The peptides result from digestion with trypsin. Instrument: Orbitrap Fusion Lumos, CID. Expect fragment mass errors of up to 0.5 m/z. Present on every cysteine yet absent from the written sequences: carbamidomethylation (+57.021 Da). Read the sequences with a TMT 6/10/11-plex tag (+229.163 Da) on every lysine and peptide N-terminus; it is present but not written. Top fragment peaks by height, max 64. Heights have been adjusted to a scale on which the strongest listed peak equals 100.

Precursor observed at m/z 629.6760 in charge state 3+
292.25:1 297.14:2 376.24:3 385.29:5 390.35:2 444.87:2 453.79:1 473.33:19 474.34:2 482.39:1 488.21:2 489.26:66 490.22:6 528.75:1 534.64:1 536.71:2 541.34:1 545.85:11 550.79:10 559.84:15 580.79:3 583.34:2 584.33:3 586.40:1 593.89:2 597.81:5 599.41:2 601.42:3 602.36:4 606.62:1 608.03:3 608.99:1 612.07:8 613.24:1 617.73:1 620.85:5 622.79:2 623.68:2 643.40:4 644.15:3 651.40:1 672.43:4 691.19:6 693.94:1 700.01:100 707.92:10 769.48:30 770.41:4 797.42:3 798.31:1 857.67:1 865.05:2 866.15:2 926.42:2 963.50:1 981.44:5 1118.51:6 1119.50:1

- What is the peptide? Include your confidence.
  SGDPGPGPSHPAQPK
Certainty: 99%

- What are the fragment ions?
  376.24,y(1)
385.29,y(5)^2
473.33,y(2)
474.34,y(2) M+1
489.26,b(3)
490.22,b(3) M+1
545.85,y(8)^2
550.79,b(10)-18^2
559.84,b(10)^2
583.34,y(3)-18
584.33,y(3)-17
601.42,y(3)
622.79,y(10)^2
643.40,b(5)
672.43,y(4)
700.01,y(12)^2
707.92,b(13)^2
769.48,y(5)
770.41,y(5) M+1
797.42,b(7)
798.31,b(7) M+1
981.44,b(9)
1118.51,b(10)
1119.50,b(10) M+1

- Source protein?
  Proline and serine-rich protein 2 (PROSER2, Q86WR7), residues 235 to 249.